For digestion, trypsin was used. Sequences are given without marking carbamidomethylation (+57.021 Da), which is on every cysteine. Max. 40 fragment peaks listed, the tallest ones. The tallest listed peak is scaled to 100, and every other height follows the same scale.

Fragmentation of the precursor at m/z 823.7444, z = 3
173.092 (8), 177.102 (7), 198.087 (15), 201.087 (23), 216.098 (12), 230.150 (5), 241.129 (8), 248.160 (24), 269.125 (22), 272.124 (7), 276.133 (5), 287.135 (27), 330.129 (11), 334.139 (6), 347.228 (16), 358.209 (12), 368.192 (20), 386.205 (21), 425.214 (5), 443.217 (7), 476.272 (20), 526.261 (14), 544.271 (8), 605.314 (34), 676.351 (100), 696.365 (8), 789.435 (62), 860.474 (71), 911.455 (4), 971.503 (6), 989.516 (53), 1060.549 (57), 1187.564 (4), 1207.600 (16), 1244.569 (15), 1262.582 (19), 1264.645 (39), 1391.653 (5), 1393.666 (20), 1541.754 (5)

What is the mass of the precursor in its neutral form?
First m/z − 1.00728, then × 3: 2468.211 Da.

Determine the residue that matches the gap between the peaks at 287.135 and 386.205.
The gap is 99.070, which matches valine (V), residue mass 99.068.

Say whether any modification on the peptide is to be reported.
No, nothing to report.

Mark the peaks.
ion	m/z
internal-TA	173.092
b3-H2O	198.087
internal-AE	201.087
b3	216.098
y2-H2O	230.150
y2	248.160
b4-H2O	269.125
internal-AEA	272.124
internal-GFA	276.133
b4	287.135
internal-AEE	330.129
internal-FEG	334.139
y3	347.228
a5	358.209
b5-H2O	368.192
b5	386.205
b6-H2O	425.214
b6	443.217
y4	476.272
b7-H2O	526.261
b7	544.271
y5	605.314
y6	676.351
b9-H2O	696.365
y7	789.435
y8	860.474
b11-H2O	911.455
y9-H2O	971.503
y9	989.516
y10	1060.549
b13-H2O	1187.564
b14	1262.582
y12	1264.645
b15-H2O	1391.653
y13	1393.666

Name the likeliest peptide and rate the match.
GGTAVGTGINTFEGFAEAIAEEVTK
Estimated confidence: 99%
Lower-ranked matches: none in contention

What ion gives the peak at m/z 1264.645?
m/z 1264.645 is labelled y12, which refers to the last 12 residues (GFAEAIAEEVTK), charge 1+.

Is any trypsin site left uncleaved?
Count: 0.